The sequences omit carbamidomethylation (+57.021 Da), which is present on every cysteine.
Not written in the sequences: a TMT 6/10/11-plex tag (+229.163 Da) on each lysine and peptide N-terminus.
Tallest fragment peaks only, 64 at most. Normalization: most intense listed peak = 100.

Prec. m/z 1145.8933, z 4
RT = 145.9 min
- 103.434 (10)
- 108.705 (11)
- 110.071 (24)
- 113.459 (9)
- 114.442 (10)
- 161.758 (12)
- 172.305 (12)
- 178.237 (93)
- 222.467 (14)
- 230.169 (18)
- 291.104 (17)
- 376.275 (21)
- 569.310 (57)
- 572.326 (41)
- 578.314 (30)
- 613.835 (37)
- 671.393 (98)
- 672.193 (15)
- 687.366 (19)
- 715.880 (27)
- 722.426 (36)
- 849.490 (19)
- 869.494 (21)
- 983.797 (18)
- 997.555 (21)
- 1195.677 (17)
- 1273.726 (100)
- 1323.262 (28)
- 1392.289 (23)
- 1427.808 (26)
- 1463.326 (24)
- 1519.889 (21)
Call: QVDVPTQTGAFGILAAHVPTLQVLRPGLVVVHAEDGTTSK
Probability: 0.60
Fragment annotation:
- 103.434 (10) n/a
- 108.705 (11) n/a
- 110.071 (24) immonium H
- 113.459 (9) n/a
- 114.442 (10) n/a
- 161.758 (12) n/a
- 172.305 (12) n/a
- 178.237 (93) n/a
- 222.467 (14) n/a
- 230.169 (18) cleaved tag
- 291.104 (17) n/a
- 376.275 (21) y1
- 569.310 (57) n/a
- 572.326 (41) b3
- 578.314 (30) n/a
- 613.835 (37) n/a
- 671.393 (98) b4
- 672.193 (15) n/a
- 687.366 (19) n/a
- 715.880 (27) n/a
- 722.426 (36) y5
- 849.490 (19) y22+++
- 869.494 (21) b6
- 983.797 (18) n/a
- 997.555 (21) b7
- 1195.677 (17) n/a
- 1273.726 (100) y22++
- 1323.262 (28) y23++
- 1392.289 (23) n/a
- 1427.808 (26) n/a
- 1463.326 (24) n/a
- 1519.889 (21) n/a

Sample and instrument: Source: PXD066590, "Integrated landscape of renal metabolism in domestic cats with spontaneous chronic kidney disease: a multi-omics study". Sample organism: Felis catus. Sample conditions: material: kidney medulla. Proteins were subjected to digestion with trypsin. Which instrument? Orbitrap Fusion Lumos.